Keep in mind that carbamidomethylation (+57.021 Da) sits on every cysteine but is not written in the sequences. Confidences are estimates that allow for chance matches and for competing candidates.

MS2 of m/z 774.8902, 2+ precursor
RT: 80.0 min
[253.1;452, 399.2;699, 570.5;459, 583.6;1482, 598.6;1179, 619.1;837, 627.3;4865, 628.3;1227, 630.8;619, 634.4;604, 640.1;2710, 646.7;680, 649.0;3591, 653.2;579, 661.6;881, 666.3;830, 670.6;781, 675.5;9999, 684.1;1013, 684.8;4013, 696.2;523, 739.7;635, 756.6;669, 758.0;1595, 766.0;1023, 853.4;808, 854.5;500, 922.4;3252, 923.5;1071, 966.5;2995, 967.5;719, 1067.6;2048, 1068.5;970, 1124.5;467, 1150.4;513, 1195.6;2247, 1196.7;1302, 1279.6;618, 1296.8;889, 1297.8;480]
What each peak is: 922.4 [y9]; 1150.4 [y11]; 399.2 [b3]; 627.3 [b5]; 853.4 [b7]; 966.5 [b8]; 1067.6 [b9]; 1124.5 [b10]; 1195.6 [b11]; 598.6 [b11(2+)]; 1296.8 [b12]; 649.0 [b12(2+)]; 684.8 [b13(2+)]; 675.5 [b13-18(2+)]; 766.0 [precursor-18(2+)]; 628.3 [b5 iso1]; 854.5 [b7 iso1]; 923.5 [y9 iso1]; 967.5 [b8 iso1]; 1068.5 [b9 iso1]; 1196.7 [b11 iso1]; 1297.8 [b12 iso1]
Suggested sequence: LREPMPELTGATAY - 99%
Modifications: none | Formula: C68H109N17O22S | Precursor error: +0.3 ppm | Explained intensity: 74% | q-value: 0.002 | Protein match: Thiol-disulfide isomerase/thioredoxin (HNR31_000930, A0A7V9Z501) | Location: 4-17 | Neutral mass: 1547.766 Da | Peptide ends: one end was not made by the enzyme | Order taken from the database: L1-E3, P4-M5, P6-E7

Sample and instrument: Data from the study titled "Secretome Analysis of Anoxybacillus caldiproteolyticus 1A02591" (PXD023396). Species of origin: Thermaerobacillus caldiproteolyticus. Sample conditions: strain: 1A02591; material: culture supernatant (secretome); medium: casein medium (0.3% casein, 0.2% yeast extract, artificial seawater, pH 7.5); time: 12 h growth at 55°C; extract: TCA/acetone precipitated proteins, trypsin digest; genome: JAEILW000000000. Proteins were cut into peptides with trypsin. Spectra were acquired by CID fragmentation; the instrument was LTQ Orbitrap Elite. Fragment masses are of low resolution, good to about 0.5 m/z.